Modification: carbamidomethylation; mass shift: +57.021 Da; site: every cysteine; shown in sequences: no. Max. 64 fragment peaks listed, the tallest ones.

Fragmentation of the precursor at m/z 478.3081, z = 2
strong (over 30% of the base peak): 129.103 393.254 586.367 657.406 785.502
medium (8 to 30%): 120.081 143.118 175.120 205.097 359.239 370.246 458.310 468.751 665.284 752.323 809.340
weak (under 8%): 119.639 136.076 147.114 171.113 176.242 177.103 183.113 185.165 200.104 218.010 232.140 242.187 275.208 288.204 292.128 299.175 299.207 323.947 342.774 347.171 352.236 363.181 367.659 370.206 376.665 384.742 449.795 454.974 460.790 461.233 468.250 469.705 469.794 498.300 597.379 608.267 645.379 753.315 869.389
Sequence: GIKAQVALR
Confidence: very high
Other contenders: -
Modifications: none
Molecular formula: C42H78N14O11
Monoisotopic mass: 954.5974 Da
Error: +4.4 ppm
Share of listed intensity explained: 63%
Cleavages seen: 8 of 8
Source protein: Ribosome biogenesis protein NOP53 (NOP53, Q9NZM5)
Location: 373-381
Organism: Homo sapiens
Neutral mass: 954.602 Da
Order taken from the database: none
Marked peaks: 175.120: y1, 288.204: y2, 359.239: y3, 458.310: y4, 586.367: y5, 657.406: y6, 785.502: y7, 393.254: y7 2+, 449.795: y8 2+, 171.113: b2, 299.207: b3, 370.246: b4, 498.300: b5, 597.379: b6, 384.742: y7-NH3 2+, 352.236: b4-H2O, 143.118: a2, 469.794: precursor-NH3 2+, 200.104: internal-AQ, 242.187: internal-IK, 370.206: internal-AQVA

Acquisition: Biological source: Homo sapiens. The peptides come from proteins digested with trypsin. The experiment used HCD for fragmentation.